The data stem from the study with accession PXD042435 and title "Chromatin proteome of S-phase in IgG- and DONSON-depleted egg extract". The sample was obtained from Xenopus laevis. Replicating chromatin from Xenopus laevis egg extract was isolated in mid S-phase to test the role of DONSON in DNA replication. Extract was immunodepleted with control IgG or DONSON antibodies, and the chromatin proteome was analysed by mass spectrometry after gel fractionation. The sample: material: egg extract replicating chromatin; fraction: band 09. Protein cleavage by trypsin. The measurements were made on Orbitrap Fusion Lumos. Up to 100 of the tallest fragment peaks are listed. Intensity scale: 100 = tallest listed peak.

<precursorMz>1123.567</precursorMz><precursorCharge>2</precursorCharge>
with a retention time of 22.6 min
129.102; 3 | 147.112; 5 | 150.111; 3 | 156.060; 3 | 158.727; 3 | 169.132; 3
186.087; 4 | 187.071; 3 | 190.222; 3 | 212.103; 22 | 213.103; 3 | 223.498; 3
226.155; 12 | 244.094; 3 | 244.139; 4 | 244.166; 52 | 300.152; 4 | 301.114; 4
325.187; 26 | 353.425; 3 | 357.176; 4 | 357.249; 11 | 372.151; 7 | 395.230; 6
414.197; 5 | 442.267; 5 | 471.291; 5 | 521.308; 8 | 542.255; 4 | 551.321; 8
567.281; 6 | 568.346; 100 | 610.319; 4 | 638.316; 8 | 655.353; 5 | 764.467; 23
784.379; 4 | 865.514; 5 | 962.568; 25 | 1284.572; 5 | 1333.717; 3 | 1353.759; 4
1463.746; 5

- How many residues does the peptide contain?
  It has 21 residues.

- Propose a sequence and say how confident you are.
  LGLGENAEEQNEPTPVPNLPK
Estimated confidence: very strong

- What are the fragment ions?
  y5 568.346
y2 244.166
internal PNL 325.187
y9 962.568
y7 764.467
internal PN 212.103
y2-H2O 226.155
y3 357.249
y5-NH3 551.321
b7-NH3 638.316
internal PVPNL 521.308
internal EQN 372.151
b6-NH3 567.281
internal PTPV 395.230
y1 147.112
y4 471.291
y8 865.514
b12 1284.572
internal LGEN 414.197
internal GLGE 357.176
internal GEN 301.114
internal NA 186.087
b8 784.379
y12 1333.717
internal GE 187.071
internal PN 13C 213.103
internal EN 244.094
y1-H2O 129.102

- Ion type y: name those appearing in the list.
  y1, y2, y3, y4, y5, y7, y8, y9 and y12.

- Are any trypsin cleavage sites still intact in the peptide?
  None present.